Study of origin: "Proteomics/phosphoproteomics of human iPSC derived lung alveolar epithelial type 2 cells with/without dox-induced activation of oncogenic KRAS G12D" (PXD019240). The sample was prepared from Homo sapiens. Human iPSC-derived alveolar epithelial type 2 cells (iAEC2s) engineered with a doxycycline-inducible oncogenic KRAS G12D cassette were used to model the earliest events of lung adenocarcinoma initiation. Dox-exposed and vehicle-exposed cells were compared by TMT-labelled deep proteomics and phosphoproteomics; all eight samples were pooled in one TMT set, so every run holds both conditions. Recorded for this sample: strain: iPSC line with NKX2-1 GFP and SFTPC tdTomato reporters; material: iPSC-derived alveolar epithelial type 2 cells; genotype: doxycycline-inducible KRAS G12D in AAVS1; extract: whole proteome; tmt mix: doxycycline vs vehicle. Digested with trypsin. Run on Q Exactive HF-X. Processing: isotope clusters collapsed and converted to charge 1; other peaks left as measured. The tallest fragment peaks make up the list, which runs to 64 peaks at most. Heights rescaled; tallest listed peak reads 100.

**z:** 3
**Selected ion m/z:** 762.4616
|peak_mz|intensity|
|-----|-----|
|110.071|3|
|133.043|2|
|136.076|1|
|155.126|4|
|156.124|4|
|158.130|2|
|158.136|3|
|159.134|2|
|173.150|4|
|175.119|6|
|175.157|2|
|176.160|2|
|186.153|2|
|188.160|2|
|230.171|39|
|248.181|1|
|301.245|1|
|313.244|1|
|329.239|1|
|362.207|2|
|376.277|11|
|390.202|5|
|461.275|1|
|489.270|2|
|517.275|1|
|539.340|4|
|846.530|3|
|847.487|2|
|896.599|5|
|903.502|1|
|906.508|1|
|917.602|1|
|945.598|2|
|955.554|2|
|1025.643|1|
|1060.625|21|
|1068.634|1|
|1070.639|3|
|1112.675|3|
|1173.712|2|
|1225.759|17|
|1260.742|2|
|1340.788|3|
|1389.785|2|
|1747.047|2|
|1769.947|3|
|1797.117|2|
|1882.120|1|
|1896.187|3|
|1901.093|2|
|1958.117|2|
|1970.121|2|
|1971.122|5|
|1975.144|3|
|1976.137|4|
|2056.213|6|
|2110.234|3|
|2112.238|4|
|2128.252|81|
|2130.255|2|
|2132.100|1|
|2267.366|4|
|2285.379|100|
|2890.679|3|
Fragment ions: 376.277 (y1 +K(+229.16)), 539.340 (y2 +Y), 896.599 (y3 +K(+229.16)), 1025.643 (y4 +E), 1112.675 (y5 +S), 1225.759 (y6 +L), 1340.788 (y7 +D), 1797.117 (y9 +K(+229.16)V), 1896.187 (y10 +V), 390.202 (b1 +(+229.16)-C(+57.02)), 489.270 (b2 +V), 846.530 (b3 +K(+229.16)), 945.598 (b4 +V), 1060.625 (b5 +D), 1173.712 (b6 +L), 1260.742 (b7 +S), 1389.785 (b8 +E), 1747.047 (b9 +K(+229.16)), 955.554 (b10++ +Y), 362.207 (a1), 461.275 (a2), 917.602 (a4), 2285.379 (parent), 133.043 (immonium C(cam)), 136.076 (immonium Y), 230.171 (intact tag)
Best candidate: (+229.16)-C(+57.02)VK(+229.16)VDLSEK(+229.16)YK(+229.16), probability 0.99
Modified residues: a TMT 6/10/11-plex tag on the N-terminus, carbamidomethylation on C1, a TMT 6/10/11-plex tag on K3, a TMT 6/10/11-plex tag on K9 and a TMT 6/10/11-plex tag on K11
Molecular formula: C92[13C]16H181N19[15N]4O27S
Calculated monoisotopic mass: 2284.3636 Da
Error: -0.3 ppm
Intensity explained: 58%
Protein's organism: Homo sapiens
Observed mass: 2284.363 Da